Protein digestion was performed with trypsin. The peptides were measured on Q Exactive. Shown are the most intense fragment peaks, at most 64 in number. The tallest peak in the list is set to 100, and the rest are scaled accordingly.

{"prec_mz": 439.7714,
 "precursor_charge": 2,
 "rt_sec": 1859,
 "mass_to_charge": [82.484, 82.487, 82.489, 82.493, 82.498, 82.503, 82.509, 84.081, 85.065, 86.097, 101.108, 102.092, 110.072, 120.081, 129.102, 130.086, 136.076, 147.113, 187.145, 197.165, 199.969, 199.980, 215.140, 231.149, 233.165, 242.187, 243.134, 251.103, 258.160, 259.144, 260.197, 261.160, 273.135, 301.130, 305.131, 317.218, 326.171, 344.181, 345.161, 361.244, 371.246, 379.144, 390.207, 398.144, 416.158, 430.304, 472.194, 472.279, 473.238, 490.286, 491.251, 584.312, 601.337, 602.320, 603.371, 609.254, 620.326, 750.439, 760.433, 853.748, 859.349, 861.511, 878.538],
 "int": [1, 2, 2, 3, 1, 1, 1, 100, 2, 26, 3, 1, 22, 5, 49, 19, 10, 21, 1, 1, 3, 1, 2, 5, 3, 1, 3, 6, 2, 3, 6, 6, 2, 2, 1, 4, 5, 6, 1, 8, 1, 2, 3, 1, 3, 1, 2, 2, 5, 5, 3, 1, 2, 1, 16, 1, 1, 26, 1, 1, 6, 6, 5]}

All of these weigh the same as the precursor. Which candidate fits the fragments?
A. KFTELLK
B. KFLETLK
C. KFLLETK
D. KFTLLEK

B, i.e. KFLETLK.

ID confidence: very strong, 99%
Assigned peaks: 84.081 (Imm-K-NH3), 129.102 (y1-H2O), 86.097 (Imm-L/I), 750.439 (y6), 147.113 (y1), 130.086 (y1-NH3), 603.371 (y5), 361.244 (y3), 260.197 (y2), 344.181 (int. LET), 326.171 (int. LET-H2O), 120.081 (Imm-F), 878.538 (parent), 490.286 (y4), 259.144 (b2-NH3), 101.108 (a1), 491.251 (int. FLET), 601.337 (b5-H2O), 472.279 (y4-H2O), 258.160 (b2-H2O), 242.187 (y2-H2O), 602.320 (b5-NH3), 371.246 (b3-H2O)